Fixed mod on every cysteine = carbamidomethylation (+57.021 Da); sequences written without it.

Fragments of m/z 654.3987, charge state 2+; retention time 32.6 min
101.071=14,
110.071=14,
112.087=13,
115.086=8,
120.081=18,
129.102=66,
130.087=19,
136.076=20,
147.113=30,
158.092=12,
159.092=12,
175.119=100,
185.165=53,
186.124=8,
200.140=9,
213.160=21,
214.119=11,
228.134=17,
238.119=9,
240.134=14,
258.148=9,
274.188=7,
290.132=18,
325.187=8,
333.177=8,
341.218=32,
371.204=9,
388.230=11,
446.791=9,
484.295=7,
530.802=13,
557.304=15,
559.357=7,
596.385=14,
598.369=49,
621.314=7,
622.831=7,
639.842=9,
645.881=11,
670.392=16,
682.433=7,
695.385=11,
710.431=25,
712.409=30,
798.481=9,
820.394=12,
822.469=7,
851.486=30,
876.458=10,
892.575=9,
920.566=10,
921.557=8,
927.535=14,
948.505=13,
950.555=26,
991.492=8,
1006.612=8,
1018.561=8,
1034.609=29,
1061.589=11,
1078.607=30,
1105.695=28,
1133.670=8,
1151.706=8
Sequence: LVQVRNPLNVR (secure)
PTMs: none; Precursor mass error: -0.4 ppm; Backbone bonds with an ion: 7 of 10
Peak identities:
101.071 → Q immonium
112.087 → R-NH3 immonium
158.092 → y(1)-NH3
175.119 → y(1)
185.165 → a(2)
186.124 → int NV-CO
200.140 → int VQ-CO
213.160 → b(2)
214.119 → int NV
228.134 → int VQ
274.188 → y(2)
325.187 → int NPL
341.218 → b(3)
371.204 → y(3)-NH3
388.230 → y(3)
484.295 → y(8)++
596.385 → b(5)
598.369 → y(5)
645.881 → precursor-NH3++
682.433 → a(6)
695.385 → y(6)-NH3
710.431 → b(6)
712.409 → y(6)
851.486 → y(7)-NH3
892.575 → a(8)
920.566 → b(8)
950.555 → y(8)-NH3
1006.612 → a(9)
1034.609 → b(9)
1078.607 → y(9)-NH3
1133.670 → b(10)

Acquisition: The sample: run type: standard. Fragmented by HCD. The sample consists of synthetic peptides.